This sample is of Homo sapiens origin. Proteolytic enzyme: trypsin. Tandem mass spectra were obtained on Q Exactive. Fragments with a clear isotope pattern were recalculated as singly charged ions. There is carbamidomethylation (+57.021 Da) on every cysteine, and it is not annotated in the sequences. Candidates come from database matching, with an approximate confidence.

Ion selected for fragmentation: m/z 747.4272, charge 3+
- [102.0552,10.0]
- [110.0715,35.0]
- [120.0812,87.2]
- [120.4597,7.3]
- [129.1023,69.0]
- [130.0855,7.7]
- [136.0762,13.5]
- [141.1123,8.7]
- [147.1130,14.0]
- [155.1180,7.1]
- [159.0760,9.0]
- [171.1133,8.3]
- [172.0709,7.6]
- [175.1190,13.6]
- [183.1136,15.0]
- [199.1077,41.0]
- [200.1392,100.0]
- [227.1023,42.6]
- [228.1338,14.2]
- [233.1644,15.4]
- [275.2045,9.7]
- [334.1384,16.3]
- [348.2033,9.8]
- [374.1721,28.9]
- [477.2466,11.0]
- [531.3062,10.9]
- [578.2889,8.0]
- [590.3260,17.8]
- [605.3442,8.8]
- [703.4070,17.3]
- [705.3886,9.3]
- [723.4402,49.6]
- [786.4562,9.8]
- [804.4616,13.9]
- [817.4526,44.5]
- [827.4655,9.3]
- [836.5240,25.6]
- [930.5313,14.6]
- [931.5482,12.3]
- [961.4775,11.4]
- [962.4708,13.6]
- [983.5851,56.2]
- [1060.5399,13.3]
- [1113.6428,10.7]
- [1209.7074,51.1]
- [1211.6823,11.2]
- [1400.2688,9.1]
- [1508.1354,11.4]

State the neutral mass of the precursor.
2239.260 Da = 3 × (m/z − 1.00728).

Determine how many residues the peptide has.
Its length is 19 residues.

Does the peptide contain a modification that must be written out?
No modification to report.

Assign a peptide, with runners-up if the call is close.
NLPLHELITPEFISTFIKK
Reliability: high
Runners-up: n/a

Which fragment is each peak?
y1+: 147.11
y2+: 275.20
y6+: 723.44
y7+: 836.52
y8+: 983.59
y10+: 1209.71
y10++: 605.34
b2+: 228.13
b7+: 817.45
b8+: 930.53
y1-H2O+: 129.10
y1-NH3+: 130.09
y12-H2O++: 703.41
a2+: 200.14
TP-CO internal: 171.11
TP internal: 199.11
PE internal: 227.10
PLH internal: 348.20
PEF internal: 374.17
PLHE internal: 477.25
PLHEL internal: 590.33
imm(E): 102.06
imm(H): 110.07
imm(F): 120.08

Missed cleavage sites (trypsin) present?
It contains 1, located after K18.

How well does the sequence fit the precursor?
-0.8 ppm, based on a calculated m/z of 747.4278.

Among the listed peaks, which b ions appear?
b2, b7 and b8.

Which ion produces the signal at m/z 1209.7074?
The peak at m/z 1209.7074 is assigned to y10+, which represents the last 10 residues (PEFISTFIKK), charge 1+.